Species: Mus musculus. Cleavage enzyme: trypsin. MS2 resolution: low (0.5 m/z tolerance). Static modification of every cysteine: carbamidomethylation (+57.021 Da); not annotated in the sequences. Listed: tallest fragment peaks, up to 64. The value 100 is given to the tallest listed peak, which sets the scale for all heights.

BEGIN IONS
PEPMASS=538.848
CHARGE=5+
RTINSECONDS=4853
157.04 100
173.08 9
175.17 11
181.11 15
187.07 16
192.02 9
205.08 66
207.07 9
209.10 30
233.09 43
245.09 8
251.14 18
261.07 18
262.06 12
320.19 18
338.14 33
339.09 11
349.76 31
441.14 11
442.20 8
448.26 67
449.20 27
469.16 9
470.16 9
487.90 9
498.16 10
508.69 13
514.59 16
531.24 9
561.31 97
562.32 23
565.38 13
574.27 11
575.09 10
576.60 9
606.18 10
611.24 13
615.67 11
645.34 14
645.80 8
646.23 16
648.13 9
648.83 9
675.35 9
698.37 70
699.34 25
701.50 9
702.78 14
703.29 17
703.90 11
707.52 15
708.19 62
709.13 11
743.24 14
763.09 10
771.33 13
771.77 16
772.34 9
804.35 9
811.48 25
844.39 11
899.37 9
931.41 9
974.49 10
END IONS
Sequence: TMEAHPYSTMHN(+0.98)SNNYLHLSVSR
ID confidence: 60%
Could also be: TMEAHPYSTMHNSNN(+0.98)YLHLSVSR (20%); TMEAHPYSTMHNSN(+0.98)NYLHLSVSR (15%)
Too few site-determining ions to place the modification firmly.
Source protein: Complement C3 (C3, P01027) | Taxon: Mus musculus | Observed mass: 2689.204 Da
Identified fragments (best match): 157.04 (y1-H2O+), 175.17 (y1+), 181.11 (y3++), 205.08 (a2+), 233.09 (b2+), 245.09 (y2-NH3+), 349.76 (y6++), 448.26 (y4+), 449.20 (y4+ 13C), 487.90 (y8++), 561.31 (y5+), 562.32 (y5+ 13C), 645.34 (y11++), 698.37 (y6+), 699.34 (y6+ 13C), 701.50 (b12++), 702.78 (y12++), 811.48 (y7+), 899.37 (b8-H2O+), 931.41 (y16++ or b16-H2O++), 974.49 (y8+)